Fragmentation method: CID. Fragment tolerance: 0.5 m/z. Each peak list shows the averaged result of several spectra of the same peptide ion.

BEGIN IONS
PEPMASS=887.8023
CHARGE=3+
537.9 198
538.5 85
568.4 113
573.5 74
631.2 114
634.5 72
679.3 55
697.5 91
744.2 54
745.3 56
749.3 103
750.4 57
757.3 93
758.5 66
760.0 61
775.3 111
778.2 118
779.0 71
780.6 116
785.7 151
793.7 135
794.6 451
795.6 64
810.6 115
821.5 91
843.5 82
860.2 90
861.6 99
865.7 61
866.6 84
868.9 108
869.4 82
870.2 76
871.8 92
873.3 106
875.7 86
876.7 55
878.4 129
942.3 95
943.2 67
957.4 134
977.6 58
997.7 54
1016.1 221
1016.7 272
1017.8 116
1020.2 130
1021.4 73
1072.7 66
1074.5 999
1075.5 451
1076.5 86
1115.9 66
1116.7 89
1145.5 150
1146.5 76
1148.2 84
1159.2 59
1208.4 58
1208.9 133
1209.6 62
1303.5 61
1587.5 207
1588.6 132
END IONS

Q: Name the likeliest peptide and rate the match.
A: FPDASLFIEKPISAAPVEDAFAVAR (0.99)

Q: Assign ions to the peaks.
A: 537.9 (y10++) | 631.2 (b6+) | 749.3 (y7+) | 750.4 (y7+ isotope) | 757.3 (y15++) | 778.2 (b7+) | 794.6 (b15++) | 821.5 (y16++) | 873.3 (b8-H2O+) | 878.4 (y8+) | 942.3 (y18++) | 957.4 (b18++) | 1016.1 (y19++) | 1072.7 (y20++) | 1074.5 (y10+) | 1075.5 (y10+ isotope) | 1115.9 (y21++) | 1145.5 (y11+) | 1146.5 (y11+ isotope) | 1159.2 (b22++) | 1208.9 (y23++ or b23++) | 1303.5 (y13+)

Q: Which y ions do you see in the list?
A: y7, y8, y10, y11, y13, y15, y16, y18, y19, y20 and y21.